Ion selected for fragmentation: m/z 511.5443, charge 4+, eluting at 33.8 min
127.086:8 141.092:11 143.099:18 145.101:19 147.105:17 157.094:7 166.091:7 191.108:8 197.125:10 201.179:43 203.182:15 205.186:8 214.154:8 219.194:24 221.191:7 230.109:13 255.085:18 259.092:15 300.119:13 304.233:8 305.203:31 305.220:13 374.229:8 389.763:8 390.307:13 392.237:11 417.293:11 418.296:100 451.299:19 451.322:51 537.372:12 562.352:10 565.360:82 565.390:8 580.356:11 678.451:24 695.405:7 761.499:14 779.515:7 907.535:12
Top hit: (+304.21)-LFLTQLSGPSDEK(+304.21) (prob. 90%)
PTMs: an iTRAQ 8-plex tag on the N-terminus and an iTRAQ 8-plex tag on K13; Chemical formula: C78[13C]14H151N21[15N]2O28; Theoretical neutral mass: 2042.1509 Da; Matched intensity: 45%; Bonds covered: 5 of 12; Organism: Arachis hypogaea; Observed mass: 2042.148 Da
Identified fragments: [(451.32, "y1"), (580.36, "y2"), (418.30, "b1"), (565.36, "b2"), (678.45, "b3"), (562.35, "y2-H2O"), (761.50, "b4-H2O"), (390.31, "a1"), (537.37, "a2"), (300.12, "internal-PSD")]

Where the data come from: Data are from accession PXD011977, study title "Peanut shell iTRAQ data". Taxon: Arachis hypogaea. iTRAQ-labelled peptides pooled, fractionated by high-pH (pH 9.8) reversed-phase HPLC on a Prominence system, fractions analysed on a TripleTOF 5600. Sample conditions: run type: fraction series; material: shell; extract: high-pH reversed-phase peptide fraction; itraq channels: mixed treatment conditions. Digest: trypsin. Acquired on TripleTOF 5600.